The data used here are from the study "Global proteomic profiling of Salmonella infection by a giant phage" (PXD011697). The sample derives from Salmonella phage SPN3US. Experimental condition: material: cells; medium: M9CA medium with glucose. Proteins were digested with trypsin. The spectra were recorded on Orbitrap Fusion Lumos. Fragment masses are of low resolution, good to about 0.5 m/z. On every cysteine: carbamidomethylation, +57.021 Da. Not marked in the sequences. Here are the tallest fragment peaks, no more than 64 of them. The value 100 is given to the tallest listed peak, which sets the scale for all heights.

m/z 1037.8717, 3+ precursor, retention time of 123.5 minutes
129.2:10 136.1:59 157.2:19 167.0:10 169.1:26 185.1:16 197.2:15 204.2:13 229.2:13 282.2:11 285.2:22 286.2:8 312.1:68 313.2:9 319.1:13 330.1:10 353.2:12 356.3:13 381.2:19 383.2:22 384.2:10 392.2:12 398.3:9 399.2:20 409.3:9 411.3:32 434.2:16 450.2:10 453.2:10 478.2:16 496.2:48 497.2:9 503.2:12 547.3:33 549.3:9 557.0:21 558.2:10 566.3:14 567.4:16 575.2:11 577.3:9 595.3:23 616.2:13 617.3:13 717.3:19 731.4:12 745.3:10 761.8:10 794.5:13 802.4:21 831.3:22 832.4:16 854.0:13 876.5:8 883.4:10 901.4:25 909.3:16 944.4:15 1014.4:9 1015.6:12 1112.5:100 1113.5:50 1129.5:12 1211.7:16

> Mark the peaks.
204.2 y(2)
319.1 y(3)
434.2 y(4)
547.3 y(5)
717.3 y(7)
831.3 y(8)
944.4 y(9)
1015.6 y(10)
1112.5 y(11)
557.0 y(11)^2
1211.7 y(12)
761.8 y(15)^2
854.0 y(17)^2
157.2 b(2)
285.2 b(3)
356.3 b(4)
503.2 b(5)
616.2 b(6)
731.4 b(7)
802.4 b(8)
901.4 b(9)
1014.4 b(10)
1129.5 b(11)
883.4 b(9)-H2O
129.2 a(2) or y(1)-H2O
136.1 imm(Y)
1113.5 y(11) iso1

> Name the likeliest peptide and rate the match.
* GVQAM(ox)LDAVIDYLPSPVDVPAINGILDDGK, probability 99%

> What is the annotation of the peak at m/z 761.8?
m/z 761.8 corresponds to y(15)^2, i.e. the last 15 residues (PVDVPAINGILDDGK), charge 2+.

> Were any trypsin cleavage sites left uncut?
Zero missed sites.